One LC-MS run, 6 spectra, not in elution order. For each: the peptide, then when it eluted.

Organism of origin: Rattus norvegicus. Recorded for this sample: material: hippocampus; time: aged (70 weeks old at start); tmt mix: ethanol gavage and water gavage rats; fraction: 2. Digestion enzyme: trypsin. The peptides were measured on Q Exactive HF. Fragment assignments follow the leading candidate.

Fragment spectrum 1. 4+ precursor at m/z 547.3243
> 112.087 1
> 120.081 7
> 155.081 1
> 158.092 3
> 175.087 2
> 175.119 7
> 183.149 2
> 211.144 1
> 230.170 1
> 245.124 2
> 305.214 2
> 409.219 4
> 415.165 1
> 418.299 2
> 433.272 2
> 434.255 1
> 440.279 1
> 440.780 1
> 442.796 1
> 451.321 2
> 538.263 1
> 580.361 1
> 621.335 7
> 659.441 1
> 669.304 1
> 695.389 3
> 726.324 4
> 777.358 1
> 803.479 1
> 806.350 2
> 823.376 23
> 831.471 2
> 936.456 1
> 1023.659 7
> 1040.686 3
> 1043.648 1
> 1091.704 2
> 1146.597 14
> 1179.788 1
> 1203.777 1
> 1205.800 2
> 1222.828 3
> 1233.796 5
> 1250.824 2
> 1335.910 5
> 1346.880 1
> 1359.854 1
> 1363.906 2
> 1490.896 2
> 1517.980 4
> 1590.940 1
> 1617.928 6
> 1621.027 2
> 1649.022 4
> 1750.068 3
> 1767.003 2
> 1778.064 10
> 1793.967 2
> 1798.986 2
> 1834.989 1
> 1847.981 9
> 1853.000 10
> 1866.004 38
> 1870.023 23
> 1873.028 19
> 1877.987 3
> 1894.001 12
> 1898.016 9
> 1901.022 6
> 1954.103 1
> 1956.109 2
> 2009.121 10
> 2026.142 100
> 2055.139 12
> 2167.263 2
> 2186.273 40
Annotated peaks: 175.119 -> y1 +R | 409.219 -> y3 +FS | 538.263 -> y4 +E | 669.304 -> y5 +M | 726.324 -> y6 +G | 823.376 -> y7 +P | 936.456 -> y8 +I | 1146.597 -> y10 +PI | 442.796 -> b2²⁺ +[TMTpro]-FK[TMTpro] | 1040.686 -> b3 +R | 1250.824 -> b5 +PI | 1363.906 -> b6 +I | 1517.980 -> b8 +PG | 1649.022 -> b9 +M | 1778.064 -> b10 +E | 158.092 -> y1-NH3 | 245.124 -> y2-NH3 | 806.350 -> y7-NH3 | 1023.659 -> b3-NH3 | 1233.796 -> b5-NH3 | 1346.880 -> b6-NH3 | 1222.828 -> a5 | 1335.910 -> a6 | 1621.027 -> a9 | 1750.068 -> a10 | 2186.273 -> precursor | 415.165 -> int. PGME | 112.087 -> Imm-R-NH3 | 120.081 -> Imm-F | 305.214 -> intact tag
Peptide call: [TMTpro]-FK[TMTpro]RPIIPGMEFSR (confident, 99%)
RT (min): 61.9

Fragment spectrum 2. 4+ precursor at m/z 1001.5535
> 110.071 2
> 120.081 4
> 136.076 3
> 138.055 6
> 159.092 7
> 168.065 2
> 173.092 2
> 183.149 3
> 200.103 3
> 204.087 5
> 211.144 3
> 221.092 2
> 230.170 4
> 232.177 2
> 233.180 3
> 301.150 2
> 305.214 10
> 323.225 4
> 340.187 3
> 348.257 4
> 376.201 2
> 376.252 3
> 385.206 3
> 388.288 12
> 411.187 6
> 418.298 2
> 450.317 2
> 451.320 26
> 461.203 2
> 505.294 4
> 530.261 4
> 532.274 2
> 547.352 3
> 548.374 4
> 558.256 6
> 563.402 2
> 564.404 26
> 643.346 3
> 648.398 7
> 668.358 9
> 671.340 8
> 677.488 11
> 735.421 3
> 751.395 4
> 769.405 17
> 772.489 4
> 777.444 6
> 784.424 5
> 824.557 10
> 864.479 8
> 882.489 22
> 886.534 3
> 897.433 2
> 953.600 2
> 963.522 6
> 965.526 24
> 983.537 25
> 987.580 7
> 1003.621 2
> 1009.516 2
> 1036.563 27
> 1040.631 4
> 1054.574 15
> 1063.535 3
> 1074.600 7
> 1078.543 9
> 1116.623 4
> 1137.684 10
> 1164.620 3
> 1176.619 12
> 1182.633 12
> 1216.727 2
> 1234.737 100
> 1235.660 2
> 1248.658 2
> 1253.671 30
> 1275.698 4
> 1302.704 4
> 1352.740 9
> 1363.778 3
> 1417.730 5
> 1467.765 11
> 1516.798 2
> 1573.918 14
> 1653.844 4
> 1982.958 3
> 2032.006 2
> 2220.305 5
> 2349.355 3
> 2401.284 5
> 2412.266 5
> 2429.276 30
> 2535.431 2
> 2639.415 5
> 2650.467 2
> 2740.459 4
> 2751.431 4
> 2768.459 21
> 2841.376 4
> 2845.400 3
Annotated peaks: 451.320 -> y1 +K[TMTpro] | 564.404 -> y2 +I | 677.488 -> y3 +I | 824.557 -> y4 +F | 953.600 -> y5 +E | 1040.631 -> y6 +S | 1137.684 -> y7 +P | 1234.737 -> y8 +P | 1363.778 -> y9 +E | 1573.918 -> y11 +PL | 1003.621 -> y12²⁺ +K[TMTpro] | 376.252 -> b1 +[TMTpro]-A | 505.294 -> b2 +E | 668.358 -> b3 +Y | 769.405 -> b4 +T | 882.489 -> b5 +L | 983.537 -> b6 +T | 1054.574 -> b7 +A | 1182.633 -> b8 +Q | 1253.671 -> b9 +A | 1352.740 -> b10 +V | 1467.765 -> b11 +D | 1653.844 -> b12 +W | 1216.727 -> y8-H2O | 751.395 -> b4-H2O | 864.479 -> b5-H2O | 965.526 -> b6-H2O | 1036.563 -> b7-H2O | 1164.620 -> b8-H2O | 1235.660 -> b9-H2O | 2412.266 -> b16-H2O | 2751.431 -> b19-H2O | 1516.798 -> b22-H2O²⁺ | 348.257 -> a1 | 173.092 -> int. TA | 183.149 -> int. PL-CO | 200.103 -> int. AQ | 211.144 -> int. PL | 301.150 -> int. TAQ | 340.187 -> int. PLE | 411.187 -> int. EPPS | 461.203 -> int. PSEF | 547.352 -> int. NK[TMTpro] | 558.256 -> int. PPSEF | 648.398 -> int. TNK[TMTpro] | 671.340 -> int. PPSEFI | 772.489 -> int. K[TMTpro]PLE | 777.444 -> int. ETNK[TMTpro] | 120.081 -> Imm-F | 136.076 -> Imm-Y | 159.092 -> Imm-W | 305.214 -> intact tag
Peptide call: [TMTpro]-AEYTLTAQAVDWETNK[TMTpro]PLEPPSEFIIK[TMTpro] (confident, 99%)
RT (min): 93.1

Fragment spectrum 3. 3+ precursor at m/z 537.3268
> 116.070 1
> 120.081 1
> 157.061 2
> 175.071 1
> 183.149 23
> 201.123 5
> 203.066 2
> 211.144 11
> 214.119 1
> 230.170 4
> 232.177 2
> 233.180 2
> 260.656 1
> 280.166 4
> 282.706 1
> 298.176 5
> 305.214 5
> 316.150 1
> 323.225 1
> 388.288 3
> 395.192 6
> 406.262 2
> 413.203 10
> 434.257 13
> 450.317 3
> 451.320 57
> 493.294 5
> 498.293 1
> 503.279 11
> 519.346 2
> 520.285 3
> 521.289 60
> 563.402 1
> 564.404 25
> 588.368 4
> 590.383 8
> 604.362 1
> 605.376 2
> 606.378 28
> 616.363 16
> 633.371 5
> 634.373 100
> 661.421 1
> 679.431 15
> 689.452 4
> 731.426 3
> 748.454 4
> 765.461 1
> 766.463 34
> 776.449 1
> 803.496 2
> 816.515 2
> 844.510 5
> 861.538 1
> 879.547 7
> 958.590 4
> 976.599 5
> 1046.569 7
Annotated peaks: 451.320 -> y1 +K[TMTpro] | 564.404 -> y2 +L | 282.706 -> y2²⁺ | 679.431 -> y3 +D | 766.463 -> y4 +S | 879.547 -> y5 +L | 976.599 -> y6 +P | 434.257 -> b1 +[TMTpro]-E | 521.289 -> b2 +S | 634.373 -> b3 +I | 731.426 -> b4 +P | 844.510 -> b5 +L | 1046.569 -> b7 +SD | 661.421 -> y3-H2O | 748.454 -> y4-H2O | 861.538 -> y5-H2O | 958.590 -> y6-H2O | 503.279 -> b2-H2O | 616.363 -> b3-H2O | 406.262 -> a1 | 493.294 -> a2 | 606.378 -> a3 | 816.515 -> a5 | 175.071 -> int. SD-CO | 183.149 -> int. IP-CO | 201.123 -> int. SI | 203.066 -> int. SD | 211.144 -> int. IP | 280.166 -> int. SIP-H2O | 298.176 -> int. SIP | 316.150 -> int. LSD | 413.203 -> int. PLSD | 305.214 -> intact tag
Peptide call: [TMTpro]-ESIPLSDLK[TMTpro] (confident, 99%)
RT (min): 70.5

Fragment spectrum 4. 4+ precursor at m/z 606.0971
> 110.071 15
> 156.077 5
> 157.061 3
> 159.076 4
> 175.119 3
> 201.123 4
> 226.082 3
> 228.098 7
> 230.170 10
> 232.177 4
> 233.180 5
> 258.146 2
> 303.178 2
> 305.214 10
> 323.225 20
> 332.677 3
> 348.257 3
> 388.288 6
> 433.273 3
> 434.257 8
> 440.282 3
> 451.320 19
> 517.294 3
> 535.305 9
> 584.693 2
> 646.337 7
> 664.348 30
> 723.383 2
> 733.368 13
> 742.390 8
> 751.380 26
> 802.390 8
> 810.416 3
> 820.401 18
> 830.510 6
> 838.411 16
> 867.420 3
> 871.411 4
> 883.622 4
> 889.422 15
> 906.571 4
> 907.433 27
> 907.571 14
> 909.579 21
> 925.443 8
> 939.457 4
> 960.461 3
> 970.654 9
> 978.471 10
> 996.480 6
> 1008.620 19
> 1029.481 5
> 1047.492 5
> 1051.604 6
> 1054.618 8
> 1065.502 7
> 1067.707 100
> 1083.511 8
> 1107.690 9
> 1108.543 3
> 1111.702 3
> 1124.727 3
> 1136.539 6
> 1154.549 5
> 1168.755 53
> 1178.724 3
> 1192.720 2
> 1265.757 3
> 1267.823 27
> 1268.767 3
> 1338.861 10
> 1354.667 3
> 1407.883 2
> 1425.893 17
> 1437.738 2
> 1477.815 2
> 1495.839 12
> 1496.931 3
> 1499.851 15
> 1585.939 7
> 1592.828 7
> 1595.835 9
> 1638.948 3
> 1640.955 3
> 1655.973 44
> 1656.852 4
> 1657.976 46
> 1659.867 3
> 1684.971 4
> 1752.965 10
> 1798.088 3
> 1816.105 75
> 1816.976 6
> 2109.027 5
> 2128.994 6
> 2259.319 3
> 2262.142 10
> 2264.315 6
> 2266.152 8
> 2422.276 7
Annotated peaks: 451.320 -> y1 +K[TMTpro] | 883.622 -> y2 +K[TMTpro] | 970.654 -> y3 +S | 1067.707 -> y4 +P | 1168.755 -> y5 +T | 1267.823 -> y6 +V | 1338.861 -> y7 +A | 1425.893 -> y8 +S | 1496.931 -> y9 +A | 434.257 -> b1 +[TMTpro]-E | 535.305 -> b2 +T | 664.348 -> b3 +E | 751.380 -> b4 +S | 838.411 -> b5 +S | 925.443 -> b6 +S | 996.480 -> b7 +A | 1083.511 -> b8 +S | 1154.549 -> b9 +A | 1354.667 -> b11 +VT | 1407.883 -> y8-H2O | 517.294 -> b2-H2O | 646.337 -> b3-H2O | 733.368 -> b4-H2O | 820.401 -> b5-H2O | 907.433 -> b6-H2O | 978.471 -> b7-H2O | 1065.502 -> b8-H2O | 1136.539 -> b9-H2O | 723.383 -> a4 | 810.416 -> a5 | 159.076 -> int. SA | 201.123 -> int. VT | 258.146 -> int. SAV | 305.214 -> intact tag
Peptide call: [TMTpro]-ETESSSASAVTPSK[TMTpro]K[TMTpro] (confident, 99%)
RT (min): 35.6

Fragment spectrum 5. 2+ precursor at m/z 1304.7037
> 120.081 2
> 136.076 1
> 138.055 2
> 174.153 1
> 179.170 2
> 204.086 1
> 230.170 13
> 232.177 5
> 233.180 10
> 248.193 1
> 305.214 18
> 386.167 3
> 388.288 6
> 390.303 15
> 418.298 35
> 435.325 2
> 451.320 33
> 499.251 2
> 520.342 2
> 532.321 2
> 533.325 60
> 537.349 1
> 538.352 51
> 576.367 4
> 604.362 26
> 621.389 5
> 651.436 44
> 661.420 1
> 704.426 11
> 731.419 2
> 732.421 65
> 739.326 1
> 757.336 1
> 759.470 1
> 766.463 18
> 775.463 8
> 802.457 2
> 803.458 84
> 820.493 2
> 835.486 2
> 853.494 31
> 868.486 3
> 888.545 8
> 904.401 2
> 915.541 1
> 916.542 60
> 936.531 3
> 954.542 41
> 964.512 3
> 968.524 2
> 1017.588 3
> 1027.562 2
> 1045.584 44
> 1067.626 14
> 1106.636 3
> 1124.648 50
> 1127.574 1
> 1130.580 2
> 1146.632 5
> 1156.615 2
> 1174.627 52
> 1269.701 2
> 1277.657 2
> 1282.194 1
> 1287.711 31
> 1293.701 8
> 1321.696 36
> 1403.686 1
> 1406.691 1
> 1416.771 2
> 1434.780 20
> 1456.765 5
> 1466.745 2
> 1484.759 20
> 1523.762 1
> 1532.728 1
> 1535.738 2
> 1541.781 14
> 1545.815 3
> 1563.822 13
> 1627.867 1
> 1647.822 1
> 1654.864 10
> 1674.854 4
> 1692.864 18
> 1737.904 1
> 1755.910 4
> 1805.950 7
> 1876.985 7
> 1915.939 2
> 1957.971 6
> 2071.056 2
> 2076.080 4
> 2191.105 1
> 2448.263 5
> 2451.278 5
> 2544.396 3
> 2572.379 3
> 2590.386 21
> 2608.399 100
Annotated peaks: 451.320 -> y1 +K[TMTpro] | 538.352 -> y2 +S | 651.436 -> y3 +I | 766.463 -> y4 +D | 853.494 -> y5 +S | 954.542 -> y6 +T | 1067.626 -> y7 +L | 1124.648 -> y8 +G | 1287.711 -> y9 +Y | 1434.780 -> y10 +F | 1563.822 -> y11 +E | 1692.864 -> y12 +E | 1805.950 -> y13 +I | 1876.985 -> y14 +A | 2076.080 -> y16 +AQ | 2191.105 -> y17 +D | 418.298 -> b1 +[TMTpro]-I | 533.325 -> b2 +D | 604.362 -> b3 +A | 732.421 -> b4 +Q | 803.458 -> b5 +A | 916.542 -> b6 +I | 1045.584 -> b7 +E | 1174.627 -> b8 +E | 1321.696 -> b9 +F | 1484.759 -> b10 +Y | 1541.781 -> b11 +G | 1654.864 -> b12 +L | 1755.910 -> b13 +T | 1957.971 -> b15 +SD | 2071.056 -> b16 +I | 520.342 -> y2-H2O | 835.486 -> y5-H2O | 936.531 -> y6-H2O | 1106.636 -> y8-H2O | 1269.701 -> y9-H2O | 1416.771 -> y10-H2O | 1545.815 -> y11-H2O | 1674.854 -> y12-H2O | 1156.615 -> b8-H2O | 1466.745 -> b10-H2O | 1523.762 -> b11-H2O | 1737.904 -> b13-H2O | 390.303 -> a1 | 576.367 -> a3 | 704.426 -> a4 | 775.463 -> a5 | 888.545 -> a6 | 1017.588 -> a7 | 1146.632 -> a8 | 1293.701 -> a9 | 1456.765 -> a10 | 2608.399 -> precursor | 386.167 -> int. DAQA | 120.081 -> Imm-F | 136.076 -> Imm-Y | 305.214 -> intact tag
Peptide call: [TMTpro]-IDAQAIEEFYGLTSDISK[TMTpro] (confident, 99%)
RT (min): 101.5

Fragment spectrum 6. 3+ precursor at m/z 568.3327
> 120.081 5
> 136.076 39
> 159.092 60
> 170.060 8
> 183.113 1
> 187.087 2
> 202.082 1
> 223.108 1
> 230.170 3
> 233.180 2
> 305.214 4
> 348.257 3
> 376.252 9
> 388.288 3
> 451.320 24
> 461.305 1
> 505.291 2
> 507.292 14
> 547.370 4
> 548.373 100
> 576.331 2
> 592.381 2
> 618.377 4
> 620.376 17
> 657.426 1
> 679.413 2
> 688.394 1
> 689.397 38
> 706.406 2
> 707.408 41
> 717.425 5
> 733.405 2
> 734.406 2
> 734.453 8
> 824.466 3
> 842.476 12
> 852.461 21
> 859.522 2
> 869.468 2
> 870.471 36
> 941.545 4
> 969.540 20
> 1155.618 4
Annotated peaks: 451.320 -> y1 +K[TMTpro] | 548.373 -> y2 +P | 734.453 -> y3 +W | 376.252 -> b1 +[TMTpro]-A | 507.292 -> b2 +M | 620.376 -> b3 +L | 707.408 -> b4 +S | 870.471 -> b5 +Y | 969.540 -> b6 +V | 1155.618 -> b7 +W | 717.425 -> y3-NH3 | 689.397 -> b4-H2O | 852.461 -> b5-H2O | 348.257 -> a1 | 592.381 -> a3 | 679.413 -> a4 | 842.476 -> a5 | 941.545 -> a6 | 136.076 -> Imm-Y | 159.092 -> Imm-W | 305.214 -> intact tag
Peptide call: [TMTpro]-AMLSYVWPK[TMTpro] (confident, 99%)
RT (min): 85.7